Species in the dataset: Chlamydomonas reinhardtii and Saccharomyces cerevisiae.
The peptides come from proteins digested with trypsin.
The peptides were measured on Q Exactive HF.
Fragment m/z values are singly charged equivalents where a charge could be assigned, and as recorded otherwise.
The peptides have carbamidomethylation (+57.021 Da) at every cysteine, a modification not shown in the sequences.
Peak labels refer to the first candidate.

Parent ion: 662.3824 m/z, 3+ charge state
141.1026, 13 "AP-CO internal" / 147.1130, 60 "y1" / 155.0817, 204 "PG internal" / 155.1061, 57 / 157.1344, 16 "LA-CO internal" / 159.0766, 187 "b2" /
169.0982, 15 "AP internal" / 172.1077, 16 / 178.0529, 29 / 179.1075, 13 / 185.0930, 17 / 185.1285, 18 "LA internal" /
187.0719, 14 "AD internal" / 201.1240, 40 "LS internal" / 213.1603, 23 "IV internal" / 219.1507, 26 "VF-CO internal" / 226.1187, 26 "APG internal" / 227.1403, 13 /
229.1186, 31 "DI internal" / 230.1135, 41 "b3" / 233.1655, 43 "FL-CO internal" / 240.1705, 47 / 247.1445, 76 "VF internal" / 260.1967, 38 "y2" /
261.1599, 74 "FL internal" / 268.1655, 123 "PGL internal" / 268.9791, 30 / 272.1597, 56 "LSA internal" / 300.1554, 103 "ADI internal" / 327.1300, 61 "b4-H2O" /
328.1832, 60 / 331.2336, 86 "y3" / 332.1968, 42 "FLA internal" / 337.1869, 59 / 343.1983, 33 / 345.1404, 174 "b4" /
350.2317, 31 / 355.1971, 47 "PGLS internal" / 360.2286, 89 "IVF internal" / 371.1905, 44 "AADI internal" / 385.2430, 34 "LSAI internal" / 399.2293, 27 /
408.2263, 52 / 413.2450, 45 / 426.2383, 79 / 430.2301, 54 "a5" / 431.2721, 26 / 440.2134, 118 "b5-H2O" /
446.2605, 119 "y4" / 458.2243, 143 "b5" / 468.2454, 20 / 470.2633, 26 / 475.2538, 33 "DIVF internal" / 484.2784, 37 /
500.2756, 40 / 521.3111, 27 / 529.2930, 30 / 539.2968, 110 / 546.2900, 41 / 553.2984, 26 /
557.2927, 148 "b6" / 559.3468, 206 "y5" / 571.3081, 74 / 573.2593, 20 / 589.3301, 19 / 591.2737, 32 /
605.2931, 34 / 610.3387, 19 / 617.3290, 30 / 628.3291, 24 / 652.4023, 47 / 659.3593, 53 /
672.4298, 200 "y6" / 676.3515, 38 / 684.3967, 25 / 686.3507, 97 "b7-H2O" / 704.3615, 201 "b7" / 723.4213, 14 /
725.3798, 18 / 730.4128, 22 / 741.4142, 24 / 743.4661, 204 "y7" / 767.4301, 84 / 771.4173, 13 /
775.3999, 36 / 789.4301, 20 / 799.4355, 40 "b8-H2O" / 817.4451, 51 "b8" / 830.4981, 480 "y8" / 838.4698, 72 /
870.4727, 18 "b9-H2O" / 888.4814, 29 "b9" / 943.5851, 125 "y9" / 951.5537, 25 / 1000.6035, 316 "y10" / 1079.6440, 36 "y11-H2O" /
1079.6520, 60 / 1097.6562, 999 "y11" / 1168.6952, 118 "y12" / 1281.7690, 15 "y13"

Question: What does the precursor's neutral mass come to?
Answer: 1984.125 Da; that is (m/z − 1.00728) times 3.

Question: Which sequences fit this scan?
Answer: SAADIVFLAPGLSAIIDALK
Chance of being right: 0.99

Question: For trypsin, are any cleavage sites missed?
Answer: None.